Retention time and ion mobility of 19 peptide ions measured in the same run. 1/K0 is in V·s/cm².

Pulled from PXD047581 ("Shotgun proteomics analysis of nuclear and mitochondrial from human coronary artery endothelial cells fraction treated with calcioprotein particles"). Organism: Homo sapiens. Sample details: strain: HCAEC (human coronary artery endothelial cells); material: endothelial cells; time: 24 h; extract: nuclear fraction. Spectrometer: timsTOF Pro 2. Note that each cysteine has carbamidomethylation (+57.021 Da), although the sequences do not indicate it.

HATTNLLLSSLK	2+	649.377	24.9	0.991
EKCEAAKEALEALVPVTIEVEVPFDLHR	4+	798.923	49.2	1.040
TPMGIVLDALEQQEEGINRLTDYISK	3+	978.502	52.5	1.037
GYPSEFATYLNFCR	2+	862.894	42.2	1.063
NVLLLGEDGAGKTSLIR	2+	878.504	32.4	1.162
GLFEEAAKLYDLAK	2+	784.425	44.5	1.121
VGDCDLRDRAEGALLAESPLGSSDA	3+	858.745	37.4	0.937
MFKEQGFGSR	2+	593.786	11.5	0.909
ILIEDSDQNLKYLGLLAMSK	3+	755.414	46.1	1.022
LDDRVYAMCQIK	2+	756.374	21.4	1.044
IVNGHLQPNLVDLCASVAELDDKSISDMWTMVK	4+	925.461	51.1	1.120
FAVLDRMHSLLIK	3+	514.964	36.1	0.814
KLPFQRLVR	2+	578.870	16.2	0.905
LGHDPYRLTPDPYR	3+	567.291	17.7	0.868
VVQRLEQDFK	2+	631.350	42.7	0.964
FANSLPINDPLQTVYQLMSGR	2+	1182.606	53.3	1.255
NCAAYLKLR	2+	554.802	14.2	0.930
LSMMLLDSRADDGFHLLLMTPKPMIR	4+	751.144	48.7	0.999
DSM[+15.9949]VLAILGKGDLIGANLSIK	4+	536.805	35.4	0.833